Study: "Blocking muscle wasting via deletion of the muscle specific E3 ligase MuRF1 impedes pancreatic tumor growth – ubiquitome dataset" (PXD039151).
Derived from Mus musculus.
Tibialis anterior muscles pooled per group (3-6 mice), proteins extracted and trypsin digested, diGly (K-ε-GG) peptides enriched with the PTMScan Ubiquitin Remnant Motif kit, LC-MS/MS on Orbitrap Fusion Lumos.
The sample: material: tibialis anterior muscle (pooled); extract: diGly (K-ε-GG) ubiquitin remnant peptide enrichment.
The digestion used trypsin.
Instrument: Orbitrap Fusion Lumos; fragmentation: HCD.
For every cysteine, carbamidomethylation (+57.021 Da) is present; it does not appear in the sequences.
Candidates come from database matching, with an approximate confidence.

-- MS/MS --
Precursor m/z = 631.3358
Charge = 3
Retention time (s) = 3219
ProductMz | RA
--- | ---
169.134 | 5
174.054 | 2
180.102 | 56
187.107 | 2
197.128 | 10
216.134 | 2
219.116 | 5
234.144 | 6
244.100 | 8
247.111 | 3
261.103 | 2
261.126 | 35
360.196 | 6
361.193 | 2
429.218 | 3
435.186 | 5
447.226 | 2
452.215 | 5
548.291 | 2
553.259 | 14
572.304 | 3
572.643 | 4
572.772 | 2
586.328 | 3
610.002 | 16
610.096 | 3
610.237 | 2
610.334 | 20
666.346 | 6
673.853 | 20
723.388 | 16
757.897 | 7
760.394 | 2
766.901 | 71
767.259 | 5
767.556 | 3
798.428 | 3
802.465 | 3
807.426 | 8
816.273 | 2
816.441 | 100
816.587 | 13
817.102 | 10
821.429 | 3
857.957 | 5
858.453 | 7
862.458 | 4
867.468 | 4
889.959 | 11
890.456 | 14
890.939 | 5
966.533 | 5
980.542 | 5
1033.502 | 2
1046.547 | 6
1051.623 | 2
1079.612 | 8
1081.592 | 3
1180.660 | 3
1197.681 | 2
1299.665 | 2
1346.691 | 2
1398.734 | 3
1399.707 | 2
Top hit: LM(ox)VSVSGRPSPVITW(diox)SK (90%)
Molecular formula: C83H138N22O26S; Monoisotopic mass: 1890.9873 Da; Precursor error: -0.9 ppm; Intensity explained: 71%; Backbone bonds with an ion: 11 of 16; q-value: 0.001; Source protein: Titin (Ttn, A2ASS6); Position in protein: 31255-31271; Precursor neutral mass: 1890.986 Da
Fragment assignments: 187.107 (internal-VS); 197.128 (b2-CH4SO); 216.134 (y2-H2O); 219.116 (internal-M(ox)V-CO); 234.144 (y2); 247.111 (internal-M(ox)V); 261.126 (b2); 360.196 (b3); 429.218 (b4-H2O); 435.186 (y3-NH3); 447.226 (b4); 452.215 (y3); 553.259 (y4); 610.002 (prec-CH4SO(3+)); 610.334 (prec-CH4SO(3+) iso1); 666.346 (y5); 673.853 (y12(2+)); 723.388 (y13(2+)); 757.897 (y14-H2O(2+)); 766.901 (y14(2+)); 807.426 (y15-H2O(2+)); 816.441 (y15(2+)); 821.429 (b15-NH3(2+)); 857.957 (y16-CH4SO(2+)); 858.453 (y16-CH4SO(2+) iso1); 862.458 (y7); 889.959 (y16(2+)); 890.456 (y16(2+) iso1); 966.533 (b10-CH4SO); 1046.547 (y9); 1346.691 (y12)